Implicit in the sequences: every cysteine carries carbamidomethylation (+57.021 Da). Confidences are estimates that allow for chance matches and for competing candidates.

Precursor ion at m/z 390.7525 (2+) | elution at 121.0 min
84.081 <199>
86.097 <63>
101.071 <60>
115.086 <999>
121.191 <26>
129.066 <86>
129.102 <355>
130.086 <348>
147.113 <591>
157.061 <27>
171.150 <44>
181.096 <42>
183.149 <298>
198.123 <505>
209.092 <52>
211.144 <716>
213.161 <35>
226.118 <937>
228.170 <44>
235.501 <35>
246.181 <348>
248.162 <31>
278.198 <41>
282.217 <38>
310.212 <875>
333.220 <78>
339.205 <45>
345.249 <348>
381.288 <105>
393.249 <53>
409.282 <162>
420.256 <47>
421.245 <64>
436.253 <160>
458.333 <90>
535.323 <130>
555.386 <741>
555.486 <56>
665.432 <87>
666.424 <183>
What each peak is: 84.081 imm(K-NH3); 86.097 imm(L/I); 101.071 imm(Q); 129.102 y1-H2O; 130.086 y1-NH3; 147.113 y1; 183.149 int. PI-CO; 198.123 a2; 209.092 b2-NH3; 211.144 int. PI; 213.161 int. IV; 226.118 b2; 228.170 y2-H2O; 246.181 y2; 278.198 y5²⁺; 310.212 int. PIV; 339.205 int. QPI; 345.249 y3; 409.282 int. PIVV; 436.253 b4; 458.333 y4; 535.323 b5; 555.386 y5; 666.424 y6-NH3
Proposed sequence: PQPIVVK, almost certain
Calculated mass: 779.4905 Da; Precursor mass error: -0.1 ppm; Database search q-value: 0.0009; Source protein: DUF1488 domain-containing protein (Rmet_1187, Q1LP53); Protein positions: 75-81; Species: Cupriavidus metallidurans; Termini: one end was not made by the enzyme; Order not shown by the fragments: P1-Q2

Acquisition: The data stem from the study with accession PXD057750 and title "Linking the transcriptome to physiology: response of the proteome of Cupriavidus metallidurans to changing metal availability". In terms of species, the sample is from Cupriavidus metallidurans CH34. Sample details: medium: Tris-buffered mineral salt medium with sodium gluconate. Proteins were digested with trypsin. Fragmentation was carried out by HCD, with Orbitrap Exploris 480 as the instrument.